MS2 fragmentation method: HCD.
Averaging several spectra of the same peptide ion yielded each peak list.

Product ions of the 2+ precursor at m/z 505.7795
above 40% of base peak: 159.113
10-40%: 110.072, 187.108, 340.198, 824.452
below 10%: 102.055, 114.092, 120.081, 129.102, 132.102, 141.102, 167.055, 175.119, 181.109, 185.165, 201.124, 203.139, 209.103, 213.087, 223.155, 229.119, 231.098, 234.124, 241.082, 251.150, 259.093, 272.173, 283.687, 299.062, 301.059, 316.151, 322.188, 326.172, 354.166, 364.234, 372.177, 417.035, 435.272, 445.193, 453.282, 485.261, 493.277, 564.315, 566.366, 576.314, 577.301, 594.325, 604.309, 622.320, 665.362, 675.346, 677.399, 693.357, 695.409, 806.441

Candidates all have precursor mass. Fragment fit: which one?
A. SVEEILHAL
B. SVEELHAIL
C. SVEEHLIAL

Answer: A (SVEEILHAL). Per candidate, the matched b and y ions number 11 for A, 9 for B and 9 for C.

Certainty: confident
Marked peaks:
a2: 159.113
y3: 340.198
b2: 187.108
y7: 824.452
immonium H: 110.072
y4: 453.282
int. HA: 209.103
int. LH: 251.150
int. EE: 259.093
y7-H2O: 806.441
y5: 566.366
y3-H2O: 322.188
y1-H2O: 114.092
y6: 695.409
int. EEI: 372.177
int. ILH: 364.234
b3: 316.151
int. EILH: 493.277
int. EE-H2O: 241.082
y4-H2O: 435.272
immonium E: 102.055
int. EEI-H2O: 354.166
int. LH-CO: 223.155
int. VE-CO: 201.124
y6-H2O: 677.399
int. VE: 229.119
y5²⁺: 283.687
b4: 445.193
y2: 203.139
int. EEIL: 485.261
y1: 132.102
int. EE-CO: 231.098
int. HA-CO: 181.109